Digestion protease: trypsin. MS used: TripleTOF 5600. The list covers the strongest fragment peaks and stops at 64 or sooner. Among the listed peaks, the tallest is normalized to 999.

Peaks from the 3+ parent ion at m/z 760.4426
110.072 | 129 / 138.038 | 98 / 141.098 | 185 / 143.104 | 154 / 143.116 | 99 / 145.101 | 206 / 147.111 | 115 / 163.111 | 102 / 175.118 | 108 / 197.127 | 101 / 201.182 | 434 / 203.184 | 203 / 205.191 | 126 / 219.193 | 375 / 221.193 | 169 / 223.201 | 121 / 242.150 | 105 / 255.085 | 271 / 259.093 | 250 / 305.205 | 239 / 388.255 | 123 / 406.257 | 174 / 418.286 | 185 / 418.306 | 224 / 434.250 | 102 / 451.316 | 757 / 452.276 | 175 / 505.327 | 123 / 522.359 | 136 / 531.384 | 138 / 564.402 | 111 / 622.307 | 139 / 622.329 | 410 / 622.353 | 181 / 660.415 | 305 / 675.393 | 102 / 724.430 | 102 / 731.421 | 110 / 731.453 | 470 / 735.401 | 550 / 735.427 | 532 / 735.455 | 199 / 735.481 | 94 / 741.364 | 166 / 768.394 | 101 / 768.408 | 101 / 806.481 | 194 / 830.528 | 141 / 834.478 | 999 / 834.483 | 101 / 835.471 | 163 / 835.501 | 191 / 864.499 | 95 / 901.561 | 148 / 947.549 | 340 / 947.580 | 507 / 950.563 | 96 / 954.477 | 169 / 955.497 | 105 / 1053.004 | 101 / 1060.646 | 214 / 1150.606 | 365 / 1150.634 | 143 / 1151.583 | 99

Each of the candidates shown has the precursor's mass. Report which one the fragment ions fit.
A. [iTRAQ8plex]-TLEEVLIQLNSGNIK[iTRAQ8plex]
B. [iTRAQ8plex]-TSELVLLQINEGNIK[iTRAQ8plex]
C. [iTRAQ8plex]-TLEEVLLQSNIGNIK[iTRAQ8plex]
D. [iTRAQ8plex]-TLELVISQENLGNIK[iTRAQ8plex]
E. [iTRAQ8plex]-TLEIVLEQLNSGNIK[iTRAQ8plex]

[iTRAQ8plex]-TSELVLLQINEGNIK[iTRAQ8plex] (B). Matched b and y ion counts: 4 for A, 10 for B, 4 for C, 5 for D and 4 for E.

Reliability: 99%
Matched peaks: {"b1+": 406.257, "y1+": 451.316, "y2+": 564.402, "b3+": 622.329, "b4+": 735.427, "y4+": 735.455, "b5+": 834.483, "y5+": 864.499, "b6+": 947.580, "b7+": 1060.646}